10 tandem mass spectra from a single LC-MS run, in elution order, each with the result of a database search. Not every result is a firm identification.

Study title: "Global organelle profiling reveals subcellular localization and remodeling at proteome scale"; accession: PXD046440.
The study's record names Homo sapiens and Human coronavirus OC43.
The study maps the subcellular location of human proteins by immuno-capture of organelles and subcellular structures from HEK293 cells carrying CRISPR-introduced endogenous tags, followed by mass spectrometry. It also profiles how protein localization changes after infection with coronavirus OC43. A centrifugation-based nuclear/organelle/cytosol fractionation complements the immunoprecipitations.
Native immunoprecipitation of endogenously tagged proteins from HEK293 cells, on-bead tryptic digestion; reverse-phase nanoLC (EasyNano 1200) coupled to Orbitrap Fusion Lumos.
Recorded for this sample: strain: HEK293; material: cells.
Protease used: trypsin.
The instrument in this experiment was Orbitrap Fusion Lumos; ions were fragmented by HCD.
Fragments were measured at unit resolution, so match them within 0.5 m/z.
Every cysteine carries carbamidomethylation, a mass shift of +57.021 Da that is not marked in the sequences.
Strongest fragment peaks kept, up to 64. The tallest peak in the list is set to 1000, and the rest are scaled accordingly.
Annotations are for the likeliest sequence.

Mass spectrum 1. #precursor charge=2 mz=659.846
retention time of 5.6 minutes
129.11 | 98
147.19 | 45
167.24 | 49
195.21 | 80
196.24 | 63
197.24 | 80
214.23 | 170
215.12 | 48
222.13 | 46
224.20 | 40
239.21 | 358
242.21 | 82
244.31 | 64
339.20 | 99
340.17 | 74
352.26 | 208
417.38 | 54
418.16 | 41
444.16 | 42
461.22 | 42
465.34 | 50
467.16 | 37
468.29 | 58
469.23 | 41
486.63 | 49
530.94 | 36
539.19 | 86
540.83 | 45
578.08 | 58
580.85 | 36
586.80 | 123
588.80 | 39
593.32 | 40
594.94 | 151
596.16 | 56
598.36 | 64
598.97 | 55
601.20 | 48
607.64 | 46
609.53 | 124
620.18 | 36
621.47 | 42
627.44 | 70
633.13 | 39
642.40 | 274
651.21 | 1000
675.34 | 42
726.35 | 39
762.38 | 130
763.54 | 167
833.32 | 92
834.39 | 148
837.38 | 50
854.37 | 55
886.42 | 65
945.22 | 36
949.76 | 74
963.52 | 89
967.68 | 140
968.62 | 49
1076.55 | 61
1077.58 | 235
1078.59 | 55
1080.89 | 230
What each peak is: 147.19 = y1 +K | 461.22 = y4 +NAE | 598.36 = y5 +H | 726.35 = y6 +Q | 967.68 = y8 +LQ | 1080.89 = y9 +L | 609.53 = y10²⁺ +H | 239.21 = b2 +TH | 352.26 = b3 +L | 465.34 = b4 +L | 593.32 = b5 +Q | 129.11 = y1-H2O | 651.21 = prec-H2O²⁺ | 968.62 = y8 M+1
Best candidate: THLLQQHNAEK, 0.99
Explained intensity: 40%
Bond coverage: 8 of 10
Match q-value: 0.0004

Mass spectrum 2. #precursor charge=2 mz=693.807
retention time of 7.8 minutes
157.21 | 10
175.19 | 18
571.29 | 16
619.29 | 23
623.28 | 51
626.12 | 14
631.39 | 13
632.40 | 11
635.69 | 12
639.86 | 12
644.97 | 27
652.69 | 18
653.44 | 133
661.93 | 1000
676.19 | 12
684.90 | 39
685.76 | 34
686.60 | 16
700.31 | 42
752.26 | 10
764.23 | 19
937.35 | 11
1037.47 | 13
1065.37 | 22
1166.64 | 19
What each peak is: 623.28 = b5 | 752.26 = b6 +E | 937.35 = b8 +AN | 1065.37 = b9 +Q | 684.90 = prec-H2O²⁺
Best candidate: RTYSDEANQM[Oxidation]R, 0.90
Explained intensity: 8%
Bond coverage: 4 of 10
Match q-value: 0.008

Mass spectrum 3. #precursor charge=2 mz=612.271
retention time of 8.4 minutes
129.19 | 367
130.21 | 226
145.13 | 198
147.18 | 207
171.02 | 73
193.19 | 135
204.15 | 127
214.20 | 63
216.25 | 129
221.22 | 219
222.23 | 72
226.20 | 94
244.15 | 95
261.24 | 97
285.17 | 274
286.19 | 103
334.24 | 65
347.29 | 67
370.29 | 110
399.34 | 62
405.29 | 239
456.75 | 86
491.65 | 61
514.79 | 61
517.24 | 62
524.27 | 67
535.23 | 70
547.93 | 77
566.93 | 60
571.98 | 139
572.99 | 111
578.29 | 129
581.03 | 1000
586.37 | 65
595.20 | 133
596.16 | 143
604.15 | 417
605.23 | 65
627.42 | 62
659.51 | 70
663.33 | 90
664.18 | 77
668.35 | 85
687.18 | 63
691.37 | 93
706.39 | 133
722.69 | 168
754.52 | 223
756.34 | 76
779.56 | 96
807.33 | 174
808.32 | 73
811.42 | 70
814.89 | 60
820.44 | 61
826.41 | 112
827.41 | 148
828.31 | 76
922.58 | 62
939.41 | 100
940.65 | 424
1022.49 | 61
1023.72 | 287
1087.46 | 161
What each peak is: 147.18 = y1 +K | 261.24 = y2 +N | 405.29 = y4 +SG | 663.33 = y6 +EE | 826.41 = y7 +Y | 939.41 = y8 +I | 285.17 = b2 +HM[Oxidation] | 129.19 = y1-H2O | 244.15 = y2-NH3 | 517.24 = y5-NH3 | 922.58 = y8-NH3 | 370.29 = a3 | 604.15 = prec-NH3²⁺
Best candidate: HM[Oxidation]IYEESGNK, 0.99
Explained intensity: 25%
Bond coverage: 6 of 9
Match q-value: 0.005

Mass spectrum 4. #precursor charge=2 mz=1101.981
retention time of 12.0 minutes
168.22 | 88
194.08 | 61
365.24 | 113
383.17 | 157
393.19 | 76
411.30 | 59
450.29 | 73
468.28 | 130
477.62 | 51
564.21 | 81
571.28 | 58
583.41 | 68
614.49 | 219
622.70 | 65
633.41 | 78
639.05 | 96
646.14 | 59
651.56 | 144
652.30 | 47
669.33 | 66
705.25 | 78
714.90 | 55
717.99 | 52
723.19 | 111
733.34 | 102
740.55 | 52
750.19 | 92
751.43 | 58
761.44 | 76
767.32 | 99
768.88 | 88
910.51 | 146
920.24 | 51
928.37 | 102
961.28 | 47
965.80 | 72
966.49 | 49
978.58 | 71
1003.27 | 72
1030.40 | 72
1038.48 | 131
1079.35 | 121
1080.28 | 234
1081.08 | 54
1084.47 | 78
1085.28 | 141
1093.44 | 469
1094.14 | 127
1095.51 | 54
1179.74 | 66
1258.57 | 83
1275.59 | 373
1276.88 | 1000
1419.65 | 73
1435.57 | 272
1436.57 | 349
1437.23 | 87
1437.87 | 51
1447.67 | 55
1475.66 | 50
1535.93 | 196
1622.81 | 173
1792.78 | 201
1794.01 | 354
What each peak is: 614.49 = y5 | 978.58 = y8 +SNY | 1079.35 = y9 +T | 1275.59 = y11 +PV | 1435.57 = y12 +C | 1792.78 = y16 | 411.30 = b4 | 468.28 = b5 +G | 669.33 = b7 +NS | 928.37 = b9 +VC | 961.28 = y8-NH3 | 1258.57 = y11-NH3 | 393.19 = b4-H2O | 450.29 = b5-H2O | 564.21 = b6-H2O | 652.30 = b7-NH3 | 750.19 = b8-H2O | 910.51 = b9-H2O | 383.17 = a4 | 1093.44 = prec-H2O²⁺
Best candidate: ESGHGNSVCPVTSNYHSSQR, 0.99
Explained intensity: 36%
Bond coverage: 8 of 19
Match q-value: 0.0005

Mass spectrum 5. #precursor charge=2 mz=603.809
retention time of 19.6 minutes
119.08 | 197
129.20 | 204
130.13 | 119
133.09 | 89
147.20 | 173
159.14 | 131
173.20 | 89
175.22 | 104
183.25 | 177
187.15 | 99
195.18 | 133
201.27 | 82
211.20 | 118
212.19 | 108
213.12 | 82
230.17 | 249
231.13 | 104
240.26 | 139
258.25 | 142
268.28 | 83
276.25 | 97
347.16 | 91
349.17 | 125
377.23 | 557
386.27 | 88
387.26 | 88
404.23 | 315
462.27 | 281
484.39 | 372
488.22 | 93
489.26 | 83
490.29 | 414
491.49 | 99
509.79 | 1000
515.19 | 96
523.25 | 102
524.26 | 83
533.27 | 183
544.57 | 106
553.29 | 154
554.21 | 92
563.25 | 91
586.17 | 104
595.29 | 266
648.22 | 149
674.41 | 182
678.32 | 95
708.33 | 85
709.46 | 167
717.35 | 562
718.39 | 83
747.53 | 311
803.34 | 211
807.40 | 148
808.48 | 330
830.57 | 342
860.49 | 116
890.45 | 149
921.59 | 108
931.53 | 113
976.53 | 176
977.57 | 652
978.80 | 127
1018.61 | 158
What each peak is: 147.20 = y1 +K | 276.25 = y2 +E | 404.23 = y3 +Q | 533.27 = y4 +E | 717.35 = y6 +LA | 830.57 = y7 +L | 484.39 = y8²⁺ +H | 240.26 = b2 +[Gln->pyro-Glu]-QQ | 377.23 = b3 +H | 490.29 = b4 +L | 674.41 = b6 +LA | 931.53 = b8 +EQ | 129.20 = y1-H2O | 386.27 = y3-H2O | 387.26 = y3-NH3 | 349.17 = a3 | 462.27 = a4 | 718.39 = y6 M+1
Best candidate: [Gln->pyro-Glu]-QQHLLAEQEK, 0.99
Explained intensity: 36%
Bond coverage: 7 of 9
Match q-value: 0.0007

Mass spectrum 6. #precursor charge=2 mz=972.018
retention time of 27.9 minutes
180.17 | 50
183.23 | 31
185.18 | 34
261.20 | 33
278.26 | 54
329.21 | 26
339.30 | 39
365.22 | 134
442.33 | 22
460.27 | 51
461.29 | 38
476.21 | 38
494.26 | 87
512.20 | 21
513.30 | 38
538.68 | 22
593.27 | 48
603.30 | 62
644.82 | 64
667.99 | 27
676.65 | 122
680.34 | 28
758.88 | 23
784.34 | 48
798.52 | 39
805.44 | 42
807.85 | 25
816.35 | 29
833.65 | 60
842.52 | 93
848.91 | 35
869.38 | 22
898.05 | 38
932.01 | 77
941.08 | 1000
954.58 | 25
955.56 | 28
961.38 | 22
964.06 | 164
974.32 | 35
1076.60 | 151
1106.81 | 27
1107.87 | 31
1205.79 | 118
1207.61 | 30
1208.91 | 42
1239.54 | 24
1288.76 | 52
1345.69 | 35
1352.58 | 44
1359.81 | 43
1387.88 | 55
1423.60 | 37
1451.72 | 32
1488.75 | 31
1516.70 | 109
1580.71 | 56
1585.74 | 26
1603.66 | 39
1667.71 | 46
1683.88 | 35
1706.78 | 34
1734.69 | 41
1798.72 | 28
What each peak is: 1106.81 = y11 | 1207.61 = y12 +T | 1585.74 = y15 +IQH | 261.20 = b2 +IM[Oxidation] | 676.65 = b12²⁺ | 329.21 = y3-H2O
Best candidate: IM[Oxidation]PIQHTLSVQSASSTVK, 0.65 / LAKGRQQTVQEAIEESR, 0.15

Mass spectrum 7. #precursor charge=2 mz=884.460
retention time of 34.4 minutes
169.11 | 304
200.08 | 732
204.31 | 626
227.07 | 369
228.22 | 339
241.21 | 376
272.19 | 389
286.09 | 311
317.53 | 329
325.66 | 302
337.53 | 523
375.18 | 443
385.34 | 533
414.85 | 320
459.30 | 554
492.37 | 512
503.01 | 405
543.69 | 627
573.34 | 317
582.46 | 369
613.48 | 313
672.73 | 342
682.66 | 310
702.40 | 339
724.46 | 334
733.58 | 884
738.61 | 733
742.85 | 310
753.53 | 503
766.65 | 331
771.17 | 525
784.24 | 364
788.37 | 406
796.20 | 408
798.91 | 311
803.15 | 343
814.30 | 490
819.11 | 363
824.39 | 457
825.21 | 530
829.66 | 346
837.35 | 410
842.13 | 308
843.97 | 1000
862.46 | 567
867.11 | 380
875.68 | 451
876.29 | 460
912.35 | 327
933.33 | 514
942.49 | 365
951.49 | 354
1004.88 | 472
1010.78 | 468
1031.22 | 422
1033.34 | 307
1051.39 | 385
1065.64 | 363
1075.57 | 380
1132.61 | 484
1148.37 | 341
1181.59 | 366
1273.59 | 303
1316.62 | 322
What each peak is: 459.30 = y4 | 724.46 = y6 +HQ | 837.35 = y7 +L | 951.49 = y8 +N | 1065.64 = y9 +N | 771.17 = y13²⁺ | 375.18 = b3 +NLM[Oxidation] | 1181.59 = b10 | 200.08 = a2 or y2-H2O | 875.68 = prec-H2O²⁺
Best candidate: NLM[Oxidation]NTLNNLHQQLAK, 0.99
Explained intensity: 17%
Bond coverage: 8 of 14
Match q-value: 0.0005

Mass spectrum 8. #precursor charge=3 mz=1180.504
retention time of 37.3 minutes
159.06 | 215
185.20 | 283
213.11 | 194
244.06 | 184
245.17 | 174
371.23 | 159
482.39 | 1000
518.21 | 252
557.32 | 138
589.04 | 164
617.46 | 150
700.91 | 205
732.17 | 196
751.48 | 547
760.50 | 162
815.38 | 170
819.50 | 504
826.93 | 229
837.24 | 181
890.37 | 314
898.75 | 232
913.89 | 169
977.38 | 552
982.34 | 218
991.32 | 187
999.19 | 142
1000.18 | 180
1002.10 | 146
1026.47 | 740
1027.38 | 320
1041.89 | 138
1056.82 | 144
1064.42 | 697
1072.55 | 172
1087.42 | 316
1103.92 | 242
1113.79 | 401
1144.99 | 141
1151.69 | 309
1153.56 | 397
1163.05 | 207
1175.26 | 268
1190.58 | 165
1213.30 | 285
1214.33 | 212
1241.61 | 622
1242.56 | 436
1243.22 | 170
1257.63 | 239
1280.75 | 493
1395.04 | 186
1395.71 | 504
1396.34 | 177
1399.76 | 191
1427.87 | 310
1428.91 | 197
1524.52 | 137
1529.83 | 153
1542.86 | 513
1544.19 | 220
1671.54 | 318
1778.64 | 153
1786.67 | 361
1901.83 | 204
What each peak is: 371.23 = y3 +SHK | 518.21 = y4 +M[Oxidation] | 617.46 = y5 +V | 732.17 = y6 +D | 819.50 = y7 +S | 890.37 = y8 +A | 977.38 = y9 +S | 1064.42 = y10 +S | 1151.69 = y11 +S | 1280.75 = y12 +E | 1395.71 = y13 +D | 1524.52 = y14 +E | 1056.82 = y19²⁺ | 1257.63 = y22²⁺ +SQW | 1395.04 = y24²⁺ +FQ | 1529.83 = y27²⁺ +PGD | 213.11 = b2 +VL | 482.39 = b4 +LR | 751.48 = b7 +PGD | 898.75 = b8 +F | 1026.47 = b9 +Q | 1113.79 = b10 +S | 557.32 = b10²⁺ | 1241.61 = b11 +Q | 1427.87 = b12 +W | 1542.86 = b13 +D | 1786.67 = b15 +ED | 1901.83 = b16 +D | 185.20 = a2 | 1399.76 = a12 | 159.06 = immonium W | 1027.38 = b9 M+1 | 1242.56 = b11 M+1 | 1428.91 = b12 M+1
Best candidate: VLLRPGDFQSQWDEDDNEDESSSASDVM[Oxidation]SHK, 0.99
Explained intensity: 66%
Bond coverage: 23 of 30
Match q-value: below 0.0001

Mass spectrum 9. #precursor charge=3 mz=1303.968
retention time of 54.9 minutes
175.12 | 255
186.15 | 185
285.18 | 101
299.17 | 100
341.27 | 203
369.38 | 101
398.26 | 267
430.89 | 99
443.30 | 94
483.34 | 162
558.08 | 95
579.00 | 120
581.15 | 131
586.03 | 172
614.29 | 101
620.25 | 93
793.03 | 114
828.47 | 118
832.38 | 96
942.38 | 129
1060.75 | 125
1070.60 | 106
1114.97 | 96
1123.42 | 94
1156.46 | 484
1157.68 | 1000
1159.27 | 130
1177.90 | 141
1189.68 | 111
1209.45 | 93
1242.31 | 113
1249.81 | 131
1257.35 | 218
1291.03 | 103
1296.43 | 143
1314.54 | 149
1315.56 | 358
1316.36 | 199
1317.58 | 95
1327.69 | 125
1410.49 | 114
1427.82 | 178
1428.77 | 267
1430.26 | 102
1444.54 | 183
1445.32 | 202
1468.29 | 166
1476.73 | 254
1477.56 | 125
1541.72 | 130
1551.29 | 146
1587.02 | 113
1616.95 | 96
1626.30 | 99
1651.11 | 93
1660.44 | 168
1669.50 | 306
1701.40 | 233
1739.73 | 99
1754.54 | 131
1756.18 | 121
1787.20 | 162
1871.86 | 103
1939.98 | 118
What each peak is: 175.12 = y1 +R | 586.03 = y4 +PWQ | 828.47 = y6 +QN | 1156.46 = y10 | 579.00 = y10²⁺ | 1257.35 = y11 +T | 1314.54 = y12 +G | 341.27 = b3 +LVQ | 398.26 = b4 +G | 832.38 = b8 | 1242.31 = b22²⁺ | 1541.72 = b29²⁺ | 285.18 = y2-H2O | 942.38 = b9-H2O | 483.34 = a5 | 1296.43 = y23²⁺ or y12-H2O
Best candidate: LVQGISFSQPTCPDHM[Oxidation]LLNSQLLGTPGSSQNPWQR, 0.90
Explained intensity: 27%
Bond coverage: 10 of 34
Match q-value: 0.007

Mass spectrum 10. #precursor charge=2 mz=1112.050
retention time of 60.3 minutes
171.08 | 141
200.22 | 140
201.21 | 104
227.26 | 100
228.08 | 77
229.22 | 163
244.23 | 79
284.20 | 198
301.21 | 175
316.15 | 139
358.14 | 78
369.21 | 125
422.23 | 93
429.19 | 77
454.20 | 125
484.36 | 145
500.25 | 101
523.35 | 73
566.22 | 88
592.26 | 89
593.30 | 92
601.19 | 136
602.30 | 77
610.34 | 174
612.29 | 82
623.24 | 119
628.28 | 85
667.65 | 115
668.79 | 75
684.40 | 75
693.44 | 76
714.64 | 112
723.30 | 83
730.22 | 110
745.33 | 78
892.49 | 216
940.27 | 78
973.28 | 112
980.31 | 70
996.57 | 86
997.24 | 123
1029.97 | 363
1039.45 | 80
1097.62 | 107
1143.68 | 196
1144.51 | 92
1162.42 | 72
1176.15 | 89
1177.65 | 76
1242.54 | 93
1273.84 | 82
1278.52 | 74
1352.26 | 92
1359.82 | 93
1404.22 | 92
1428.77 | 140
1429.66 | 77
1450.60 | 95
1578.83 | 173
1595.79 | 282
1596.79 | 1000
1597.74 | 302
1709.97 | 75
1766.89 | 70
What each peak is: 284.20 = y2 +HK | 500.25 = y4 +SE | 601.19 = y5 +T | 730.22 = y6 +E | 714.64 = y12²⁺ | 1595.79 = y14 +PA | 996.57 = y18²⁺ | 628.28 = b7 | 1578.83 = y14-NH3 | 610.34 = b7-H2O | 1177.65 = b12-NH3 | 1029.97 = b20-H2O²⁺ | 301.21 = a4
Best candidate: GSSPEGLPAWVLGELETSEHK, 0.90
Explained intensity: 25%
Bond coverage: 7 of 20
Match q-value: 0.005